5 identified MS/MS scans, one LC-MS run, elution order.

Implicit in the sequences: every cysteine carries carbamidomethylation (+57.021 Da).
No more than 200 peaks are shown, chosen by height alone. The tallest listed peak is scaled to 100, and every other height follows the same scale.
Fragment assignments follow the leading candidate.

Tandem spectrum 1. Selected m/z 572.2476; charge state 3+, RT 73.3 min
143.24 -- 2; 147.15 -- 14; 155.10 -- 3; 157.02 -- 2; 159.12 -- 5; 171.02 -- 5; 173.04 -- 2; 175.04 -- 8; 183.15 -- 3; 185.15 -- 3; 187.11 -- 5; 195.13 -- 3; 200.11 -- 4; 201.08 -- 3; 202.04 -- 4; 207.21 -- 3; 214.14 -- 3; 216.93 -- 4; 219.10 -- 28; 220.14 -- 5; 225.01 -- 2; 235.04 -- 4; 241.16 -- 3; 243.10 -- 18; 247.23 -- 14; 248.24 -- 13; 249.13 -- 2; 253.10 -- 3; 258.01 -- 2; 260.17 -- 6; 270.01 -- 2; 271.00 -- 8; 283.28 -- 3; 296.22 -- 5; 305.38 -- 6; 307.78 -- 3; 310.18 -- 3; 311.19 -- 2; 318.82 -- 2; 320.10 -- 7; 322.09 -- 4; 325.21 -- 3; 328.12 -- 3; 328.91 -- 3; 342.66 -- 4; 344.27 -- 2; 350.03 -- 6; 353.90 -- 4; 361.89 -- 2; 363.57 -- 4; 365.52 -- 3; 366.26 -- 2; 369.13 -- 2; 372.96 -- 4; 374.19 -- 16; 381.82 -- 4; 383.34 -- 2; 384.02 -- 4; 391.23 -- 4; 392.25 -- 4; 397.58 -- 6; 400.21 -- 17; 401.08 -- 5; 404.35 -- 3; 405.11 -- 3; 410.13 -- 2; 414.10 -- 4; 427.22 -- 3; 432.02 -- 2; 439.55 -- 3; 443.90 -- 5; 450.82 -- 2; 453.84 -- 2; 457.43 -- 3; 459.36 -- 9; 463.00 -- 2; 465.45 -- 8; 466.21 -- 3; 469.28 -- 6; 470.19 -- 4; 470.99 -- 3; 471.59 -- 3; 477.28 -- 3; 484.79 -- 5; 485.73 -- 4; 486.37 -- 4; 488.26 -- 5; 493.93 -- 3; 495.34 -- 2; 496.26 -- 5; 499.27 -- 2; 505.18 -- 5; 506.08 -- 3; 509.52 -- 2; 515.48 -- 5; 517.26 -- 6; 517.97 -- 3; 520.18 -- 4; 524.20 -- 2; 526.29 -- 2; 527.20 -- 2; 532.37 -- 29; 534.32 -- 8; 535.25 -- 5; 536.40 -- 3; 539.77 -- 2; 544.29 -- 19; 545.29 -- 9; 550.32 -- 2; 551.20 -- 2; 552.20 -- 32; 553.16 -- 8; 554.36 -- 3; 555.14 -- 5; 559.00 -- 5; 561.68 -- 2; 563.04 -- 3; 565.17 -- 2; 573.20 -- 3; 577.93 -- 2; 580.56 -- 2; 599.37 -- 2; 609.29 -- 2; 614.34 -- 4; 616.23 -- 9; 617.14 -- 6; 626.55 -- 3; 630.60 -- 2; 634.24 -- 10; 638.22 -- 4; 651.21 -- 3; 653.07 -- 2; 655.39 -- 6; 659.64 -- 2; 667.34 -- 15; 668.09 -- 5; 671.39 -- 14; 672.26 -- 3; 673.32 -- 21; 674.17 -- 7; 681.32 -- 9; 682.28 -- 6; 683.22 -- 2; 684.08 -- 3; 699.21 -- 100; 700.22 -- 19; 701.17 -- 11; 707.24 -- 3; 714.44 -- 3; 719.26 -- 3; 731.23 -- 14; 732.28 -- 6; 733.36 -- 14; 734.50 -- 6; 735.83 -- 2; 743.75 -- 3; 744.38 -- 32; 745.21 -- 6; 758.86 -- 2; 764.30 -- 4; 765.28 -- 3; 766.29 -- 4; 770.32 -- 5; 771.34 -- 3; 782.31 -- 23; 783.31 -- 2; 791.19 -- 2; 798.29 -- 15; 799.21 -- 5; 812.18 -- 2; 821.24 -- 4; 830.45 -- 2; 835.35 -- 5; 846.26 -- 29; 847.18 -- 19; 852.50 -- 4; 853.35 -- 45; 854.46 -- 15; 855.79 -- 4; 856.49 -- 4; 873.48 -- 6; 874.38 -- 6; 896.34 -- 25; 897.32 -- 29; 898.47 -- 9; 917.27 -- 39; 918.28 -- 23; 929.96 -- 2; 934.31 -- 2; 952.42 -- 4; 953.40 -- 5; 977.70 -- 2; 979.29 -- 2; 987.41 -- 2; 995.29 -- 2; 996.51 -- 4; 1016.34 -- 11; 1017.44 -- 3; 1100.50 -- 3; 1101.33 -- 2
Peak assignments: y(1) +R 175.04, y(2) +M(+15.99) 322.09, y(4) +FF 616.23, y(5) +D 731.23, y(6) +D 846.26, y(7) +A 917.27, y(7)^2+ 459.36, y(8) +V 1016.34, b(6) 552.20, b(7) +F 699.21, b(8) +V 798.29, b(6) iso1 553.16, b(7) iso1 700.22, y(5) iso1 732.28, b(8) iso1 799.21, y(6) iso1 847.18, y(7) iso1 918.28, y(8) iso1 1017.44
Candidate: HGANDGFVADDFFM(+15.99)R
Match probability: 99%
Share of listed intensity explained: 26% | Stretches of unproven order: H1-G6

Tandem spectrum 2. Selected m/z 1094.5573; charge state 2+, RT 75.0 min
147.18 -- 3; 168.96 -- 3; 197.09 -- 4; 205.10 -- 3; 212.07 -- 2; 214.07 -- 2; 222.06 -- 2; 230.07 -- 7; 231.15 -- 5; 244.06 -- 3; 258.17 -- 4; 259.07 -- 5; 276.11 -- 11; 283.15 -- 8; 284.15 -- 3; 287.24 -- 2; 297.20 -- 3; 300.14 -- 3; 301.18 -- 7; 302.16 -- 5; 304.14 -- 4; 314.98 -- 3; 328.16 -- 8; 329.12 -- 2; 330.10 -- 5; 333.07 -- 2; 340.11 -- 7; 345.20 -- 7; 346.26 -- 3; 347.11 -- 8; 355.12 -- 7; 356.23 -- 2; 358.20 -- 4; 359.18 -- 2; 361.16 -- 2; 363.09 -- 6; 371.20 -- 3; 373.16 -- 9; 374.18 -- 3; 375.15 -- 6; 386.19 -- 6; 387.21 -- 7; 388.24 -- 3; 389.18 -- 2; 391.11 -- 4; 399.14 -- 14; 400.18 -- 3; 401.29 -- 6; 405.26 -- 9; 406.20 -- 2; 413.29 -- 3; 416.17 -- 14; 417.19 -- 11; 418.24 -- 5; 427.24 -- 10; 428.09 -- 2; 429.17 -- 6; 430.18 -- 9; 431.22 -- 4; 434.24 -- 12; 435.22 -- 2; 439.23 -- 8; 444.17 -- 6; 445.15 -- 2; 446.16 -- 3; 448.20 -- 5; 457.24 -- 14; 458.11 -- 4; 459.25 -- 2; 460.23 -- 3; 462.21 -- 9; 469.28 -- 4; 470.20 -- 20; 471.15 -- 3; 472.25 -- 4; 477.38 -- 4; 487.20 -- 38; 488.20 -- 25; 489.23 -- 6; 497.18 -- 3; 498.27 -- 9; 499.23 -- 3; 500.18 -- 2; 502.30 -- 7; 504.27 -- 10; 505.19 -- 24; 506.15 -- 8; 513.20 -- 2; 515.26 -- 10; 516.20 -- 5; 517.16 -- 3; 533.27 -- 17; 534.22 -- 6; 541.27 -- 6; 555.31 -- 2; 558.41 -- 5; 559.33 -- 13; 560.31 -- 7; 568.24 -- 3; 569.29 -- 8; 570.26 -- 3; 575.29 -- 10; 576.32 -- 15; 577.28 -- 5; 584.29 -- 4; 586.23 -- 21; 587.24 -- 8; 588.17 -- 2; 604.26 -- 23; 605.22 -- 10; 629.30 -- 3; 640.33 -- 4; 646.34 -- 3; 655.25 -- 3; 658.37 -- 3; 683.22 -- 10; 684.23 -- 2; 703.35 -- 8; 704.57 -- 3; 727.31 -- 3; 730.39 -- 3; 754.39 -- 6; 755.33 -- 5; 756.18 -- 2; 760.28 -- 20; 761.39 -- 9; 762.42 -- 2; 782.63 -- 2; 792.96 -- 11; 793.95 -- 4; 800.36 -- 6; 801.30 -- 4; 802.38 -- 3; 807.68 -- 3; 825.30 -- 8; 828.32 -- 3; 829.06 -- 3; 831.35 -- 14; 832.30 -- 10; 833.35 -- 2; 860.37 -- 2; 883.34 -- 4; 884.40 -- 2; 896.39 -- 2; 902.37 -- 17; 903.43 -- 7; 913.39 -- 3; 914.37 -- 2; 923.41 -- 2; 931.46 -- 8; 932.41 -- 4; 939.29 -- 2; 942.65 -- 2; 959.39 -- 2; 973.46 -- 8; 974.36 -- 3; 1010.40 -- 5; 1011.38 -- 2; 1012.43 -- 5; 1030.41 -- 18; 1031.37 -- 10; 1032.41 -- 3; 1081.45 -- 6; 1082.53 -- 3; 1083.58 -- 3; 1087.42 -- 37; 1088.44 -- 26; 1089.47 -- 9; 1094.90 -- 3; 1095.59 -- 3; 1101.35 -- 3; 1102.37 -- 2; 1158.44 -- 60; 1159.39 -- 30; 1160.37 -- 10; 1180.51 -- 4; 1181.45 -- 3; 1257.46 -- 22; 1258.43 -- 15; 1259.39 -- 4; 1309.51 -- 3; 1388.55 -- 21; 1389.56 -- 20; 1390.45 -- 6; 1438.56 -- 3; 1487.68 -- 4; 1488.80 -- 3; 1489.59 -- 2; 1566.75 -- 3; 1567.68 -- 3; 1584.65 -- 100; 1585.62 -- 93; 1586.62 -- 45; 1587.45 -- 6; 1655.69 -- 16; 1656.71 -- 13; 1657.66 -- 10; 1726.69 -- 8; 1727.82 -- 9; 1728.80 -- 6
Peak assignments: y(3) +EEK 405.26, y(4) +V 504.27, y(5) +A 575.29, y(6) +A 646.34, y(7) +G 703.35, y(8) +G 760.28, y(9) +A 831.35, y(10) +A 902.37, y(11) +A 973.46, y(13) +GG 1087.42, y(14) +A 1158.44, y(15) +V 1257.46, y(16) +M 1388.55, y(17) +V 1487.68, y(18) +P 1584.65, y(18)^2+ 792.96, y(19) +A 1655.69, y(20) +A 1726.69, b(3) +FGV 304.14, b(4) +S 391.11, b(5) +A 462.21, b(6) +A 533.27, b(7) +A 604.26, b(9) +PV 800.36, y(4)-NH3 487.20, y(18)-H2O 1566.75, y(18)-NH3 1567.68, b(4)-H2O 373.16, b(5)-H2O 444.17, b(7)-H2O 586.23, b(8)-H2O 683.22, b(10)-H2O 913.39, a(4) 363.09, a(6) 505.19, y(2) or a(3) 276.11, y(12) or b(11) 1030.41, b(4)-H2O iso1 374.18, y(3) iso1 406.20, b(5)-H2O iso1 445.15, b(6) iso1 534.22, b(7)-H2O iso1 587.24, b(7) iso1 605.22, b(8)-H2O iso1 684.23, y(8) iso1 761.39, b(9) iso1 801.30, y(11) iso1 974.36, y(13) iso1 1088.44, y(14) iso1 1159.39, y(15) iso1 1258.43, y(16) iso1 1389.56, y(17) iso1 1488.80, y(18) iso1 1585.62, y(19) iso1 1656.71, y(20) iso1 1727.82
Candidate: FGVSAAAPVMVAGGAAAGGAAVEEK
Match probability: 99%
Share of listed intensity explained: 53% | Stretches of unproven order: F1-V3, E23-K25

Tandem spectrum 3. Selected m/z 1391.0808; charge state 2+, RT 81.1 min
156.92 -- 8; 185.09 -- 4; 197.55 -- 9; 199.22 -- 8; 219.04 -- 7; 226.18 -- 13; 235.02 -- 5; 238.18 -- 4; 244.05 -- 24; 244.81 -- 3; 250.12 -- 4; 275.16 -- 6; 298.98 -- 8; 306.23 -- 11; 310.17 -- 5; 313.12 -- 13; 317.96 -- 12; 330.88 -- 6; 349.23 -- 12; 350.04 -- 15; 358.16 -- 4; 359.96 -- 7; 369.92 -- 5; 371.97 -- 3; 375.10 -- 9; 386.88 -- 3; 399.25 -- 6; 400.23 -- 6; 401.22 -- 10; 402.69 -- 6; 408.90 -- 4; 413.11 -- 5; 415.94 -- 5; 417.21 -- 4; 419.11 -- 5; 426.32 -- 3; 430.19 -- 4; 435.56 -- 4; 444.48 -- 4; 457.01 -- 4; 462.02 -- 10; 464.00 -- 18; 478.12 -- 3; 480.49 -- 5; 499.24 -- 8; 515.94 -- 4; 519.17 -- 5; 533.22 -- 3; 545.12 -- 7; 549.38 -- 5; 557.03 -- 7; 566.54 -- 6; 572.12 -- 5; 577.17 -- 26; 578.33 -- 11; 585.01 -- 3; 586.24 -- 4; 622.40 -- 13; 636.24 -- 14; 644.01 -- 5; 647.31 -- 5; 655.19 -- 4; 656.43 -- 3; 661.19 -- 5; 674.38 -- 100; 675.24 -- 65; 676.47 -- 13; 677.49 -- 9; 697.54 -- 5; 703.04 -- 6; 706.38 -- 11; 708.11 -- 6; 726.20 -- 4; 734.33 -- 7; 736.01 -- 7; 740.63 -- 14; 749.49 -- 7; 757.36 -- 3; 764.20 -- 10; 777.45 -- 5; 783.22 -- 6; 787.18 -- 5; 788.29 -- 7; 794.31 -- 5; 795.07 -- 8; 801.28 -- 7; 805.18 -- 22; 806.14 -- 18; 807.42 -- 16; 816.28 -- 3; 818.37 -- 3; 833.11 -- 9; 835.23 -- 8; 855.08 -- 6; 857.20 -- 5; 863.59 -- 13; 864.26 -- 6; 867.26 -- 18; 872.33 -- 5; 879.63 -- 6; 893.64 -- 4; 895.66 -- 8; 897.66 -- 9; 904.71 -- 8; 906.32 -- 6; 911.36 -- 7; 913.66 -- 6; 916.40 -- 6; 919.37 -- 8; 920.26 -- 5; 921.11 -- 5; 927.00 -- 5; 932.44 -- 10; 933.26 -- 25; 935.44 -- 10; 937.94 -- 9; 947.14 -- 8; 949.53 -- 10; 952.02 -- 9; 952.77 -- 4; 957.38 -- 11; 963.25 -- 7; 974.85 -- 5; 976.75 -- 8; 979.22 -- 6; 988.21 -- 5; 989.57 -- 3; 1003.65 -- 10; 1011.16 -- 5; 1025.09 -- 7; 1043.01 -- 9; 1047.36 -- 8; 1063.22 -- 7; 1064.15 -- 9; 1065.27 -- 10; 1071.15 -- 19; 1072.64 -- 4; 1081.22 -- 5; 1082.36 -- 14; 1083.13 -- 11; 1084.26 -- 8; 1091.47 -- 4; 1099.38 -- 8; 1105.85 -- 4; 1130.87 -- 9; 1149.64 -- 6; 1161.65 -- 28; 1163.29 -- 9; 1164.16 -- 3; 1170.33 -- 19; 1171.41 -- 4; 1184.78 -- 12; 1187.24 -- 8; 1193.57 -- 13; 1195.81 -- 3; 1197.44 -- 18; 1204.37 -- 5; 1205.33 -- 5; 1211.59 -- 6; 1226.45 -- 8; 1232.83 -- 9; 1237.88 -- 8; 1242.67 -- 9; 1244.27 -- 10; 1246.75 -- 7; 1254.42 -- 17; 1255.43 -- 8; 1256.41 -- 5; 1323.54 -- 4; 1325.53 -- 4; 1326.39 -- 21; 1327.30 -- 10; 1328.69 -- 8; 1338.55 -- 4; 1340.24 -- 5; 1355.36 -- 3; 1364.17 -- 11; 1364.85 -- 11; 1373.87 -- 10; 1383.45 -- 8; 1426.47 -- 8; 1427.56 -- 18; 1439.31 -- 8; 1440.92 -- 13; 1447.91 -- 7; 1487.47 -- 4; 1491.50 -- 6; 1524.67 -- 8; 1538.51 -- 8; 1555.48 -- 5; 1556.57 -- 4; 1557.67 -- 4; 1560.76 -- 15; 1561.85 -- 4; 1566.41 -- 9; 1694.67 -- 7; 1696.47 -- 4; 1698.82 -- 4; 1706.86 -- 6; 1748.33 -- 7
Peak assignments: y(4) 464.00, y(6) +PI 674.38, y(7) +M 805.18, y(8) +N 919.37, y(9) +Y 1082.36, y(10) +D 1197.44, y(11) +G 1254.42, y(12) +A 1325.53, y(13) +T 1426.47, y(14) +E 1555.48, b(2) +GV 156.92, b(3) +S 244.05, b(4) +M 375.10, b(5) +S 462.02, b(12) 1226.45, b(13) +E 1355.36, y(7)-NH3 788.29, y(14)-NH3 1538.51, b(10)-H2O 933.26, b(6) or y(5) 577.17, y(8) iso1 920.26, y(11) iso1 1255.43
Candidate: GVSMSDGTTDFQETAGDYNMPIDDSK
Match probability: 99%
Share of listed intensity explained: 20% | Stretches of unproven order: G1-V2, D6-Q12, P21-I22, D23-K26

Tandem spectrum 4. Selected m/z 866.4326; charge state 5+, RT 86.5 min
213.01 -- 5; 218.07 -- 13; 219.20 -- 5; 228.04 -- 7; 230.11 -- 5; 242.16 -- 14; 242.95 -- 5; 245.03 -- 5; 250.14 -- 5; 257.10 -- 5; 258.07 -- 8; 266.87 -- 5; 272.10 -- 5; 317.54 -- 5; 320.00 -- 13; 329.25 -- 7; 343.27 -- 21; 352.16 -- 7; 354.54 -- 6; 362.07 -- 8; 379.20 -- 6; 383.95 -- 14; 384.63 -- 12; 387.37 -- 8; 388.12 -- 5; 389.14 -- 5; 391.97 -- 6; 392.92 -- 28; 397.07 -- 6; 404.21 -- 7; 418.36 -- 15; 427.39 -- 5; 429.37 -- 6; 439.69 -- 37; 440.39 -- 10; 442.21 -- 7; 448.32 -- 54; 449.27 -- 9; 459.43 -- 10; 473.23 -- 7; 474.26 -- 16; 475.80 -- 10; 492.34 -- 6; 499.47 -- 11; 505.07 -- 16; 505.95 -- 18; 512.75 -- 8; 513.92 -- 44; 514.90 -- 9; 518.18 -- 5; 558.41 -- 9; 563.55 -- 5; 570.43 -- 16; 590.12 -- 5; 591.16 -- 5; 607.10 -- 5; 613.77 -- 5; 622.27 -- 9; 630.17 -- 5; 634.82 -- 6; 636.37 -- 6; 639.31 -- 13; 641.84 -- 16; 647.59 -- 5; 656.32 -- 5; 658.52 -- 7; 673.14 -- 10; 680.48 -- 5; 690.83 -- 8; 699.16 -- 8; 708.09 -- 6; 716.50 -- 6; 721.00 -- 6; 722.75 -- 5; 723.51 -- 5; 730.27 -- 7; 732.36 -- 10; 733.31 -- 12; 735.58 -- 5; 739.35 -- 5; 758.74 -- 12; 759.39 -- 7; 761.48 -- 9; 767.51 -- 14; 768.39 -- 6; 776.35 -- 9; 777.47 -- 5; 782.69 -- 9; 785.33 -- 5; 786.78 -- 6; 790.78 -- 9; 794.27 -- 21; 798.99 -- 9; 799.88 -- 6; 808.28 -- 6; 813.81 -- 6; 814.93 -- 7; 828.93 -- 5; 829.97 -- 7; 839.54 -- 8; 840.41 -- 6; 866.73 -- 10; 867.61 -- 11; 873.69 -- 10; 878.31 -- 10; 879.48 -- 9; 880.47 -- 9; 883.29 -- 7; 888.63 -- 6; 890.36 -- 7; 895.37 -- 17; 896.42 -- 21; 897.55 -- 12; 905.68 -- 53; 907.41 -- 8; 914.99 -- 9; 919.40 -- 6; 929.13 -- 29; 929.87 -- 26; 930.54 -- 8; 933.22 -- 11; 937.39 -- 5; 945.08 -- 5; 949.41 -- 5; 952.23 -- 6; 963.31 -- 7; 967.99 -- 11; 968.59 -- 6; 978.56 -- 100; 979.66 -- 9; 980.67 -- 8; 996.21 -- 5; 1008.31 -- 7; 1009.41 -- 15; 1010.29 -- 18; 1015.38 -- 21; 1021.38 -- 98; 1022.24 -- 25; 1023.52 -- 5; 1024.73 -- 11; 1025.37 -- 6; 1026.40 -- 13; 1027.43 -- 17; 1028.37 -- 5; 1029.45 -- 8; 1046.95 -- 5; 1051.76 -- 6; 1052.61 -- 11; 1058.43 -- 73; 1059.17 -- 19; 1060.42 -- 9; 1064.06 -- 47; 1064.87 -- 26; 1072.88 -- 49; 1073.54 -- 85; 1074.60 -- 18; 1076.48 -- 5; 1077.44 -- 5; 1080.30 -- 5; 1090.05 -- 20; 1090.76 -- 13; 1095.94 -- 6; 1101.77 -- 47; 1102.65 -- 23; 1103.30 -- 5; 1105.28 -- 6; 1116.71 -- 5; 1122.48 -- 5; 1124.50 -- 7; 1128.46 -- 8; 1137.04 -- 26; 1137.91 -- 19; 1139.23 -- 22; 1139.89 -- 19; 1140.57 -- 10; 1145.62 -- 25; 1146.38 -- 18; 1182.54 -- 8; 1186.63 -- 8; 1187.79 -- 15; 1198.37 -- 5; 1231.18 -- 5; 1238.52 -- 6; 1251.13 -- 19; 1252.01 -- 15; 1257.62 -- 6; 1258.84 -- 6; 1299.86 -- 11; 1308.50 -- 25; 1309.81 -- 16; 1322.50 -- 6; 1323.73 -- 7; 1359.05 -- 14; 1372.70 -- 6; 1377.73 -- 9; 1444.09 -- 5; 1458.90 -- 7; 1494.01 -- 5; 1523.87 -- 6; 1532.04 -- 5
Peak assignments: y(2) +AK 218.07, y(4) +TV 418.36, y(7)^2+ +PEE 387.37, y(9) +RF 1076.48, y(18)^2+ 1024.73, y(19)^2+ +P 1072.88, y(21)^2+ +VK 1186.63, y(22)^2+ +E 1251.13, y(23)^2+ +N 1308.50, y(24)^3+ +V 905.68, y(26)^3+ +FA 978.56, y(27)^3+ +E 1021.38, y(28)^3+ +Q 1064.06, y(29)^3+ +L 1101.77, b(3) +QHI 379.20, b(4) +L 492.34, b(5) +M(+15.99) 639.31, b(6) +Q 767.51, b(7) +Q 895.37, b(7)^2+ 448.32, b(8) +M 1026.40, b(8)^2+ 513.92, b(9)^2+ +L 570.43, b(4)-H2O 474.26, b(5)-NH3 622.27, b(8)-NH3 1009.41, y(20)^2+ or b(29)^3+ 1137.04, b(6) iso1 768.39
Candidate: QHILM(+15.99)QQMLQEFAVNEVKPLAADVDEEERFPEETVAK
Match probability: 98%
Share of listed intensity explained: 30% | Stretches of unproven order: Q1-I3, F12-A13, V17-K18, L20-E28, R29-F30, P31-E33, T34-V35, A36-K37

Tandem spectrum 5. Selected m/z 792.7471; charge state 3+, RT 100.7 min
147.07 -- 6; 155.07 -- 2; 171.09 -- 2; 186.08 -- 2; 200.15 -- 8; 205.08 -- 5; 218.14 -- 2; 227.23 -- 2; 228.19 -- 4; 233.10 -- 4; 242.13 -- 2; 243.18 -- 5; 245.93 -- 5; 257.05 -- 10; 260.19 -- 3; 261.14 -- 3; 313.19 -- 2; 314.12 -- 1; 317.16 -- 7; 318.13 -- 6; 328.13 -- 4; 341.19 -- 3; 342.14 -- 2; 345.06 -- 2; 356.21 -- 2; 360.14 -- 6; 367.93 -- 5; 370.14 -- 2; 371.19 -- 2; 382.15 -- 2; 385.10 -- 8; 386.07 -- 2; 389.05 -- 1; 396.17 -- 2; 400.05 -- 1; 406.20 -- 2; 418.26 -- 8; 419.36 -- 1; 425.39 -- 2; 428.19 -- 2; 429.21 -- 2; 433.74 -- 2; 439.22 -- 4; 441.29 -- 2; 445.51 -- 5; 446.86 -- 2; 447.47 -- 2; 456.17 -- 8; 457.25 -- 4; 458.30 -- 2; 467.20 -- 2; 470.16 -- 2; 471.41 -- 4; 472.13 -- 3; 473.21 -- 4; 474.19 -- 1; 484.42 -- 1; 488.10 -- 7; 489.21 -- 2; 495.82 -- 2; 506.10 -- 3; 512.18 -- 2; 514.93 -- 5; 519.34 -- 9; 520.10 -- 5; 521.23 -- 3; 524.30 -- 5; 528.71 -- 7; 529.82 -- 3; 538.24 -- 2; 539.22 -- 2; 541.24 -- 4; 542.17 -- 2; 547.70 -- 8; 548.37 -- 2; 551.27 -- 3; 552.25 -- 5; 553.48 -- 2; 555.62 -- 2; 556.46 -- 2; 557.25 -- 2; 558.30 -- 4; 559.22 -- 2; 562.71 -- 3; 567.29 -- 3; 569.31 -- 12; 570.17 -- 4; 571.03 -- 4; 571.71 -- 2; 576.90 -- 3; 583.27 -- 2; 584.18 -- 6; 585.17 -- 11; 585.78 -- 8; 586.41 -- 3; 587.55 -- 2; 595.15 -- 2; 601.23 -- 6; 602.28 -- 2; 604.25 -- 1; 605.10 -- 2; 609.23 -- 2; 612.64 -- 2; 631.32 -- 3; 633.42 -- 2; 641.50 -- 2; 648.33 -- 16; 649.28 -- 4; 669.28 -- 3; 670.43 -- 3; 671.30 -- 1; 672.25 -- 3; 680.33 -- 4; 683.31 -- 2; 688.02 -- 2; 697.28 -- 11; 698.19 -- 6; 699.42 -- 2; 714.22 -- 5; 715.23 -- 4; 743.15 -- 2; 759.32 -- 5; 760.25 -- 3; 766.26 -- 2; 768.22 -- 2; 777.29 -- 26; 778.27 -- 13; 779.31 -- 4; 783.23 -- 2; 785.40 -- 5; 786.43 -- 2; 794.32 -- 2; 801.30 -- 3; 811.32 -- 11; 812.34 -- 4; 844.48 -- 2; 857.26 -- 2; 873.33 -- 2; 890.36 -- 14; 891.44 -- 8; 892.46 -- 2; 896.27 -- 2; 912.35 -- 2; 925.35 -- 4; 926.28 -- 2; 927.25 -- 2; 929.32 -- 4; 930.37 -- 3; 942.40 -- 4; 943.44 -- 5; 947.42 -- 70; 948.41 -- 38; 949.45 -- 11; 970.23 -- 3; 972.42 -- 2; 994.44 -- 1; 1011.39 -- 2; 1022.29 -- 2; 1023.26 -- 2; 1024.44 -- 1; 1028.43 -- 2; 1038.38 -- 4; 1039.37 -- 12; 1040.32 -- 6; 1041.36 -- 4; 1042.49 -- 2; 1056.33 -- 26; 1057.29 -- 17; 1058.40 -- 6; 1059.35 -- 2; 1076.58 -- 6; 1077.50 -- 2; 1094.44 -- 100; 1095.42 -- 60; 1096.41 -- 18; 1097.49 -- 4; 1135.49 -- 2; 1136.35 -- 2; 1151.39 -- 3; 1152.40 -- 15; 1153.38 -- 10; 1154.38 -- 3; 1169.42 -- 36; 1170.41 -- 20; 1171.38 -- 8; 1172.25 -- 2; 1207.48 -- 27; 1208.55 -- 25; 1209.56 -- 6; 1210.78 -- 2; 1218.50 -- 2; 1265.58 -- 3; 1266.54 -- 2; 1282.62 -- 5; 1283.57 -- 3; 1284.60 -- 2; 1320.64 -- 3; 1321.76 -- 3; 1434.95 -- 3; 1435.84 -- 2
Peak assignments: y(1) +K 147.07, y(3) +GL 317.16, y(4) +T 418.26, y(5) +T 519.34, y(6) +E 648.33, y(7) +E 777.29, y(8) +L 890.36, y(9) +G 947.42, y(10) +F 1094.44, y(11) +I 1207.48, y(12) +I 1320.64, b(4) 257.05, b(5) +Q 385.10, b(6) +A 456.17, b(7) +I 569.31, b(8) +Q 697.28, b(9) +N 811.32, b(10) +M 942.40, b(11) +N 1056.33, b(12) +I 1169.42, b(12)^2+ 585.17, b(13) +I 1282.62, y(7)-H2O 759.32, b(10)-NH3 925.35, b(11)-NH3 1039.37, b(5) iso1 386.07, y(4) iso1 419.36, b(7) iso1 570.17, y(6) iso1 649.28, b(8) iso1 698.19, y(7) iso1 778.27, b(9) iso1 812.34, y(8) iso1 891.44, b(10)-NH3 iso1 926.28, y(9) iso1 948.41, b(11)-NH3 iso1 1040.32, b(11) iso1 1057.29, y(10) iso1 1095.42, b(12) iso1 1170.41, y(11) iso1 1208.55, b(13) iso1 1283.57, y(12) iso1 1321.76
Candidate: GAAGQAIQNMNIIFGLEETTGLK
Match probability: 99%
Share of listed intensity explained: 57% | Stretches of unproven order: G1-G4, G21-L22

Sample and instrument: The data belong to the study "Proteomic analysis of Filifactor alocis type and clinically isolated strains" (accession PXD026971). Source organism: Filifactor alocis. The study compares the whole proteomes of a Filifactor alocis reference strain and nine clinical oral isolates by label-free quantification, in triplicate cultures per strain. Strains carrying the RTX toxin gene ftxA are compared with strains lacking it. The proteins had been digested by trypsin. Mass spectrometer: Orbitrap Fusion. Fragmentation method: HCD. Fragments were measured at unit resolution, so match them within 0.5 m/z.